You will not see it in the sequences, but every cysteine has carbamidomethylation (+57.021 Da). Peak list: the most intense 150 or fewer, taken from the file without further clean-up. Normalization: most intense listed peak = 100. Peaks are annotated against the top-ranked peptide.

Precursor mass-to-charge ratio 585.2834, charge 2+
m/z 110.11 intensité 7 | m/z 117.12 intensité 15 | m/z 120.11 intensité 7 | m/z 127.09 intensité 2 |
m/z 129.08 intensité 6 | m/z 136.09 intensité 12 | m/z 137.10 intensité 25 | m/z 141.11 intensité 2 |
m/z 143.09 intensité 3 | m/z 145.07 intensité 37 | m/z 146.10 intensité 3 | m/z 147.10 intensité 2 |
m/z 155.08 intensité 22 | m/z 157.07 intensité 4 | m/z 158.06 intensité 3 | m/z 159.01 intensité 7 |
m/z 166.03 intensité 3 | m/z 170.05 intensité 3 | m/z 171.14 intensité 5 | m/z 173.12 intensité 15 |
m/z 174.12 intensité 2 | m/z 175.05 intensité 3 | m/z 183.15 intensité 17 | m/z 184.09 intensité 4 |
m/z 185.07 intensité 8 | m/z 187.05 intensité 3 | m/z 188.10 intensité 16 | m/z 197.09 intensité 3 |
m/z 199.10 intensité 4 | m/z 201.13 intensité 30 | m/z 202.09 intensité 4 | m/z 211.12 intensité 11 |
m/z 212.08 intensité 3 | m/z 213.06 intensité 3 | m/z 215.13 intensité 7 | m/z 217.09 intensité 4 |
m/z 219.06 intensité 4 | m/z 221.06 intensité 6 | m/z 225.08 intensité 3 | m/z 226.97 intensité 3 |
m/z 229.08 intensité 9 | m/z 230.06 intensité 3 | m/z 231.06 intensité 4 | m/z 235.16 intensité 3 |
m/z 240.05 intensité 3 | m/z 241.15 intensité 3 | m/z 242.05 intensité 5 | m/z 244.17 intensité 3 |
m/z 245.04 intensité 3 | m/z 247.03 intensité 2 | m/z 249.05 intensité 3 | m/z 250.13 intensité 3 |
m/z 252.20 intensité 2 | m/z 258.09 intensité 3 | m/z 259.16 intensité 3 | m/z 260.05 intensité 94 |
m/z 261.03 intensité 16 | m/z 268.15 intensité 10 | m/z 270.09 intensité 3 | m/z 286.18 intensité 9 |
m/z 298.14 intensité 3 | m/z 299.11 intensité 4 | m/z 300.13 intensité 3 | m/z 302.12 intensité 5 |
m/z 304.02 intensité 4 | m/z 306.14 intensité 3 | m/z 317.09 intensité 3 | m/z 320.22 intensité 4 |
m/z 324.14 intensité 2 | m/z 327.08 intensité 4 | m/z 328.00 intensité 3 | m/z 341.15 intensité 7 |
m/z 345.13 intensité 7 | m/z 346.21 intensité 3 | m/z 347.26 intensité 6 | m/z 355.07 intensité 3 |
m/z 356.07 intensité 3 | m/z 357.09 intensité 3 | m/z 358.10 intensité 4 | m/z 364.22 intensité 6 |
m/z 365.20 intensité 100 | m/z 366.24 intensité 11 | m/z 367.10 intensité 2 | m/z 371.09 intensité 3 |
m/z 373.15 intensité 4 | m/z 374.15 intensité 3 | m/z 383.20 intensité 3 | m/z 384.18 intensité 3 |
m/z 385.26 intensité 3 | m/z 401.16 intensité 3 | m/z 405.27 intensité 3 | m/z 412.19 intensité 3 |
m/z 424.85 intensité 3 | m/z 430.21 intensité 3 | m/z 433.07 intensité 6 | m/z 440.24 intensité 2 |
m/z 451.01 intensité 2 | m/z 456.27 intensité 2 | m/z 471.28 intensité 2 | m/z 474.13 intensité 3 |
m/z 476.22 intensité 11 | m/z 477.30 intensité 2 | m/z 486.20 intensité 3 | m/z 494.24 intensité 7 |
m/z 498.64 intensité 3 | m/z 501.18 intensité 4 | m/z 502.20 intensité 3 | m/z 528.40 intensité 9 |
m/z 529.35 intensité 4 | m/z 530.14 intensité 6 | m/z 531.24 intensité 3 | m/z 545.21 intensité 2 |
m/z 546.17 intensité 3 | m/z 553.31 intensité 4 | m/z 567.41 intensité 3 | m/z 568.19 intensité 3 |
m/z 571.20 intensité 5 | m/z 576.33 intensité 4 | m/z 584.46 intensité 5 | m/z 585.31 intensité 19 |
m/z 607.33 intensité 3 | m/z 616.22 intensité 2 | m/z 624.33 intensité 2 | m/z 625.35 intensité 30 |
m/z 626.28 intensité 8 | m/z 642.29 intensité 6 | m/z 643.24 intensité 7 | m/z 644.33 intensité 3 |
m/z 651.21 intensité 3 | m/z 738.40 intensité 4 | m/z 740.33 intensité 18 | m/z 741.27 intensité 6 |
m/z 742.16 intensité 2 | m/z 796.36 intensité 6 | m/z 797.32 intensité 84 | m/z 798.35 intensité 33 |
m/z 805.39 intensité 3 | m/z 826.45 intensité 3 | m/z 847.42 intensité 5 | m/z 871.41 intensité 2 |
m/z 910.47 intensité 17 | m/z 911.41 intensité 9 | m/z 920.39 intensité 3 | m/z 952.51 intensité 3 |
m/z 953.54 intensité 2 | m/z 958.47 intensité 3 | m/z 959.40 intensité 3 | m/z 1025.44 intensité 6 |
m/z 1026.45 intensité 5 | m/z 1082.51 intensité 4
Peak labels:
155.08  y1 +K[Label:13C(6)15N(2)]
268.15  y2 +L
365.20  y3 +P
494.24  y4 +E
625.35  y5 +M
740.33  y6 +D
797.32  y7 +G
910.47  y8 +L
1025.44  y9 +D
1082.51  y10 +G
145.07  b2 +SG
260.05  b3 +D
373.15  b4 +L
430.21  b5 +G
545.21  b6 +D
137.10  y1-H2O
347.26  y3-H2O
476.22  y4-H2O
607.33  y5-H2O
127.09  b2-H2O
242.05  b3-H2O
355.07  b4-H2O
117.12  a2
345.13  a4
366.24  y3+i
626.28  y5+i
741.27  y6+i
798.35  y7+i
911.41  y8+i
Best hit: SGDLGDMEPLK[Label:13C(6)15N(2)] - near certain
Modified residues: a heavy SILAC label on K11; Error: -0.2 ppm; Protein: Catenin delta-1 (CTNND1, O60716); Neutral mass: 1168.552 Da; Order taken from the database: none

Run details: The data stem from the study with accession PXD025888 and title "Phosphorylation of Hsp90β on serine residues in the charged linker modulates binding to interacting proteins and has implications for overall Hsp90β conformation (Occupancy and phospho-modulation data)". The specimen is from Homo sapiens. The spectra were recorded on Orbitrap Fusion. Expect fragment mass errors of up to 0.5 m/z.